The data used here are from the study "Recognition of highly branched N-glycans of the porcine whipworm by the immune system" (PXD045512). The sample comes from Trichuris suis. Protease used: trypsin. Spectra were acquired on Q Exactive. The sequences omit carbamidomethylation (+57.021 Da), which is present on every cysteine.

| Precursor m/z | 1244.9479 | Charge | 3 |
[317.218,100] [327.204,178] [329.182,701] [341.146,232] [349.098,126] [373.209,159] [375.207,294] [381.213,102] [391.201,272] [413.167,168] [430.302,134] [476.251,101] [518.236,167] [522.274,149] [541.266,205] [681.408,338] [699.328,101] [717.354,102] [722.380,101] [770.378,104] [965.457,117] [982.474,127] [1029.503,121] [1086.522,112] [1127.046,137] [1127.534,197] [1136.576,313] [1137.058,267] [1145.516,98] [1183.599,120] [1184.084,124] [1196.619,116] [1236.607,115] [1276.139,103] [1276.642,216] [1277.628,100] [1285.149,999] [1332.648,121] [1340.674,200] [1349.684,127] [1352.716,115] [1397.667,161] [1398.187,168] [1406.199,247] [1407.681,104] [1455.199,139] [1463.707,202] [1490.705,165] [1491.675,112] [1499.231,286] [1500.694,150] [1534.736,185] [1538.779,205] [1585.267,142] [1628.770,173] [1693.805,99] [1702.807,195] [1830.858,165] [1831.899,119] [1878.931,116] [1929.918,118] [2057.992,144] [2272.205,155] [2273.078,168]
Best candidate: SQIFSTAADNQPTVTIQVYEGERPMTADNHLLGK selected as M+1 - high
Chemical formula: C161H255N45O55S | Calculated mass: 3730.8261 Da | Intensity explained: 58% | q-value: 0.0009 | Precursor neutral mass: 3731.822 Da (M+1 peak)
Peaks accounted for:
m/z 317.218: y3
m/z 329.182: b3
m/z 430.302: y4
m/z 476.251: b4
m/z 541.266: y10-H2O²⁺
m/z 681.408: y6
m/z 717.354: b7-H2O
m/z 965.457: y17²⁺
m/z 1029.503: y18²⁺
m/z 1136.576: y20²⁺
m/z 1145.516: b11-H2O
m/z 1196.619: y11
m/z 1236.607: y22²⁺
m/z 1276.139: y23-H2O²⁺
m/z 1276.642: y23-NH3²⁺
m/z 1285.149: y23²⁺
m/z 1340.674: y24-NH3²⁺
m/z 1352.716: y12
m/z 1397.667: y25-NH3²⁺
m/z 1406.199: y25²⁺
m/z 1455.199: y26-NH3²⁺
m/z 1463.707: y26²⁺
m/z 1490.705: y27-NH3²⁺
m/z 1499.231: y27²⁺
m/z 1534.736: y28²⁺
m/z 1538.779: y14
m/z 1585.267: y29²⁺
m/z 1628.770: y30²⁺
m/z 1693.805: y31-NH3²⁺
m/z 1830.858: y16
m/z 1929.918: y17
m/z 2057.992: y18